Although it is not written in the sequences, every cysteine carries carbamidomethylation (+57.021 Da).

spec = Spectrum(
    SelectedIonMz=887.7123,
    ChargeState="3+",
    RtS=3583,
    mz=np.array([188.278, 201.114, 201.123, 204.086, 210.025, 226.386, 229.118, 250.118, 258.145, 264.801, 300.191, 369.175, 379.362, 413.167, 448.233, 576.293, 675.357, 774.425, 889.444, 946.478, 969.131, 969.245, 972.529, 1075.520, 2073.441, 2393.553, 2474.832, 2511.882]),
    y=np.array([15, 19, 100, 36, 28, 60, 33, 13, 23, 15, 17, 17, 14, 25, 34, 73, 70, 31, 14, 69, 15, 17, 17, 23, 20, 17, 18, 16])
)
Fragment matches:
448.233	y3+ +CIR
576.293	y4+ +Q
675.357	y5+ +V
774.425	y6+ +V
889.444	y7+ +D
946.478	y8+ +G
1075.520	y9+ +E
201.123	b2+ +SL
300.191	b3+ +V
229.118	int(VE)
Suggested sequence: SLVEDVSSNYDGCCEGDVVQCIR [0.90]
Monoisotopic mass: 2660.1153 Da
Bonds covered: 9 of 22
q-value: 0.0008
Protein's organism: Homo sapiens
Specificity: one end was not made by the enzyme
Residues whose order the peaks leave open: S1-L2, E4-C14, C21-R23

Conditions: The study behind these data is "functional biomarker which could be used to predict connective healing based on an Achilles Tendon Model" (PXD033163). The sample material stems from Homo sapiens. Digestion: trypsin. Fragmentation was done with HCD.